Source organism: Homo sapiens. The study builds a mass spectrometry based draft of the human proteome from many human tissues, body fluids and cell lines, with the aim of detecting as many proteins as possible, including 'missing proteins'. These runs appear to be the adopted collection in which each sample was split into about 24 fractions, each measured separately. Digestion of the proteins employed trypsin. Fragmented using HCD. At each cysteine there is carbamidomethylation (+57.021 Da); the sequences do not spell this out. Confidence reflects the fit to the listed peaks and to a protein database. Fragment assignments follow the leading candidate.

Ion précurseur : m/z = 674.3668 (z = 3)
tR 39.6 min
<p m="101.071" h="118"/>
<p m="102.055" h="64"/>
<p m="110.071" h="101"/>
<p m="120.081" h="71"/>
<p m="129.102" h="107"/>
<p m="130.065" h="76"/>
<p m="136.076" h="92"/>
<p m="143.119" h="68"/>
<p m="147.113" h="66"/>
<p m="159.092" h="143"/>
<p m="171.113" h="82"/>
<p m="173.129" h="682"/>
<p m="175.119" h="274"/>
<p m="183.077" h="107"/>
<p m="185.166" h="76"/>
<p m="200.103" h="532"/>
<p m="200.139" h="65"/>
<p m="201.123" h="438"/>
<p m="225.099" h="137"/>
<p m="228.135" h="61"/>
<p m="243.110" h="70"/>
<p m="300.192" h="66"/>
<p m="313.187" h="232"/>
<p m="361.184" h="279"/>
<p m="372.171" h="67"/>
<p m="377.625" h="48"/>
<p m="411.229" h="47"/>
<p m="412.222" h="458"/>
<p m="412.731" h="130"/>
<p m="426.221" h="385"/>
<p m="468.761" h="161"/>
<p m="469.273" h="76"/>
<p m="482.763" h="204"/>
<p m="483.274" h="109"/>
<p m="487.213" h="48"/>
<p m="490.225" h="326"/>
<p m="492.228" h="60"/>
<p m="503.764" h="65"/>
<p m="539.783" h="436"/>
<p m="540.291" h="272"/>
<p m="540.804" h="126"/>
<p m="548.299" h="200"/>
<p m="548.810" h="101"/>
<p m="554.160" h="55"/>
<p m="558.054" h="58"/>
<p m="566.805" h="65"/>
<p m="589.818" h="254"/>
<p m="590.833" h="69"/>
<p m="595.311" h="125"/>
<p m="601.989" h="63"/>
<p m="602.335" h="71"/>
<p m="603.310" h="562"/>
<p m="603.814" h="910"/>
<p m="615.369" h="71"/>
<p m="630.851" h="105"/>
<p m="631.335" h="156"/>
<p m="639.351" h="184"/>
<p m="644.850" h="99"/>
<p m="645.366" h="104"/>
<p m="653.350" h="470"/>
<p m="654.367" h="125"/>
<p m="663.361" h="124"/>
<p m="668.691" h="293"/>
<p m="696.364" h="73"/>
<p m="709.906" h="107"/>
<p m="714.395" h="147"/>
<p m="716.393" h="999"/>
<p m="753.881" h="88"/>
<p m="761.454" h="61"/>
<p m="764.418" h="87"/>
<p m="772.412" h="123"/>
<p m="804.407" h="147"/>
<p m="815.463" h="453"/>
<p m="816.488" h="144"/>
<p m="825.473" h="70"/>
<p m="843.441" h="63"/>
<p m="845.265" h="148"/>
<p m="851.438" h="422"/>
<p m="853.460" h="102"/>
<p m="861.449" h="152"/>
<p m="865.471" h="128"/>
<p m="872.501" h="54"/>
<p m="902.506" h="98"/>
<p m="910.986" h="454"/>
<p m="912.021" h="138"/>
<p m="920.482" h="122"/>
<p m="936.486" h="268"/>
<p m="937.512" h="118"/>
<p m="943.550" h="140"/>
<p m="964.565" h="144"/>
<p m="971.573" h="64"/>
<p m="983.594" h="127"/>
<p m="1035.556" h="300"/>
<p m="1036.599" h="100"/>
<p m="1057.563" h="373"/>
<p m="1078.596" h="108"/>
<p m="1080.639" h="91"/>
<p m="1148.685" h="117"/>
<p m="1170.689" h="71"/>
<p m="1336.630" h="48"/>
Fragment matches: 101.071: Q immonium, 102.055: E immonium, 110.071: H immonium, 173.129: a(2), 175.119: y(1), 200.139: int(LN-CO), 201.123: b(2), 228.135: int(LN), 243.110: int(NQ), 300.192: b(3), 361.184: y(3), 426.221: b(7) 2+, 482.763: b(8) 2+, 490.225: y(4), 539.783: b(9) 2+, 603.310: y(5), 603.814: b(10) 2+, 653.350: b(11) 2+, 668.691: p-NH3 3+, 696.364: b(6)-H2O, 716.393: y(6), 815.463: y(7), 851.438: b(7), 861.449: y(14) 2+, 910.986: y(15) 2+, 1057.563: y(9)
Top candidate: SLVEREHLNQVLLEGER (very strong, 99%)
PTMs: none | Calculated monoisotopic mass: 2020.0702 Da | Precursor error: +4.2 ppm | Intensity explained: 49% | Protein: Pappalysin-2 (PAPPA2, Q9BXP8) | Protein's organism: Homo sapiens | Neutral mass: 2020.079 Da